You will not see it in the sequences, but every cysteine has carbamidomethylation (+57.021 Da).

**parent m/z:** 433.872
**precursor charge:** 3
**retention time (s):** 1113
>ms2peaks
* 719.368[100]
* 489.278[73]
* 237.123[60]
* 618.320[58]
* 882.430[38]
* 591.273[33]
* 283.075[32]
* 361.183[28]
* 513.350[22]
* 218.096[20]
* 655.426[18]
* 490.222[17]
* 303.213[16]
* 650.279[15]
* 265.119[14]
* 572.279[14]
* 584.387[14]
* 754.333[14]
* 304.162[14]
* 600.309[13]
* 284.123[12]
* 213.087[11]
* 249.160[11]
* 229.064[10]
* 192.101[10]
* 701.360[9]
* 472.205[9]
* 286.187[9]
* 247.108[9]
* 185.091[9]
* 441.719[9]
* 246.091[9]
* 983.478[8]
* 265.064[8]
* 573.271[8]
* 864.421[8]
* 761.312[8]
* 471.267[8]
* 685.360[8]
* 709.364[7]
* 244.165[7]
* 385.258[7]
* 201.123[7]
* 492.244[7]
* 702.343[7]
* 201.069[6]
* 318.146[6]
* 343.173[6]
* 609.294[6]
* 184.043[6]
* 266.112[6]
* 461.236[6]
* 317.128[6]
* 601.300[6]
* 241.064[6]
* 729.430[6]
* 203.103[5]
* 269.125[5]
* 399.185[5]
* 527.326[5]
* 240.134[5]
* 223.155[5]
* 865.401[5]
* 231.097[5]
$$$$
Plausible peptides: {"NMATYTEGERK": "99%"}
Elemental formula: C53H86N16O20S | Calculated monoisotopic mass: 1298.5925 Da | Matched intensity: 57% | Bonds covered: 7 of 10 | Neutral mass: 1298.594 Da | Residues whose order the peaks leave open: N1-M2, G8-E9, R10-K11
Ion assignments:
int(TE-CO)	203.103
int(TE-H2O)	213.087
a2	218.096
b2-NH3	229.064
int(TE)	231.097
int(TY-CO)	237.123
b2	246.091
int(TY-H2O)	247.108
int(TY)	265.119
y2-NH3	286.187
y2	303.213
b3	317.128
int(GER)	343.173
y7^2	441.719
y4-H2O	471.267
y4	489.278
y8^2	492.244
y5-H2O	600.309
y5-NH3	601.300
y5	618.320
y6-H2O	701.360
y6-NH3	702.343
y6	719.368
y7-H2O	864.421
y7-NH3	865.401
y7	882.430
y8	983.478

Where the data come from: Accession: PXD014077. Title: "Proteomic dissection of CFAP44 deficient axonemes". The sample was taken from Leishmania mexicana MHOM/GT/2001/U1103. Experimental condition: strain: MHOM/GT/2001/U1103 Cas9 T7; material: flagellar skeletons (axonemes) of promastigotes; genotype: parental (Cas9 T7); extract: detergent- and salt-insoluble flagellar skeleton fraction. Digestion: trypsin. Instrument and fragmentation method: Q Exactive, HCD.